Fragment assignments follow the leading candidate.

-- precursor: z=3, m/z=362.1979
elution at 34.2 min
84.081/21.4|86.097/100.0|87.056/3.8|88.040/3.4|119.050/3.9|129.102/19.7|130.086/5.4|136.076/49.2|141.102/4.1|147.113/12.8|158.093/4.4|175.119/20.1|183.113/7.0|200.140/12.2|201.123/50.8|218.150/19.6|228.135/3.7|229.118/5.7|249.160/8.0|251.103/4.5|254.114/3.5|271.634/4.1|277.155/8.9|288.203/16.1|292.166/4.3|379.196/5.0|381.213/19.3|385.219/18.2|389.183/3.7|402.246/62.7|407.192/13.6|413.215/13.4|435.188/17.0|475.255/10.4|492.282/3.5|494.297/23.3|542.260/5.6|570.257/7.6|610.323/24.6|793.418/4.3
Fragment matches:
m/z 175.119: y(1)
m/z 288.203: y(2)
m/z 402.246: y(3)
m/z 793.418: y(6)
m/z 292.166: b(2)
m/z 407.192: b(3)
m/z 570.257: b(4)
m/z 158.093: y(1)-NH3
m/z 385.219: y(3)-NH3
m/z 389.183: b(3)-H2O
m/z 379.196: a(3)
m/z 542.260: a(4)
m/z 200.140: int IN-CO
m/z 228.135: int IN
m/z 249.160: int YI-CO
m/z 277.155: int YI
m/z 84.081: imm. K-NH3
m/z 86.097: imm. L/I
m/z 87.056: imm. N
m/z 88.040: imm. D
m/z 136.076: imm. Y
Top hit: YKDYINIR (confident)
Formula: C50H77N13O14
Theoretical neutral mass: 1083.5713 Da
Error: +0.5 ppm
Share of listed intensity explained: 60%
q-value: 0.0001
From protein: Uncharacterized protein (FUT82_12870, A0A0B7GZW9)
Residues: 100-107

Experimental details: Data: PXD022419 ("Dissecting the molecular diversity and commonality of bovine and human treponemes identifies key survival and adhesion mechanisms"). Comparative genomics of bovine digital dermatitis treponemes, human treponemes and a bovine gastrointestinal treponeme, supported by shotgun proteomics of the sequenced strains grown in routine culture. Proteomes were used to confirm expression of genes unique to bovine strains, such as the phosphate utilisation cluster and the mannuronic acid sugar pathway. Recorded for this sample: organism: Treponema phagedenis; material: cell pellet. Peptides were produced with trypsin as the protease. Instrument for these spectra: Q Exactive.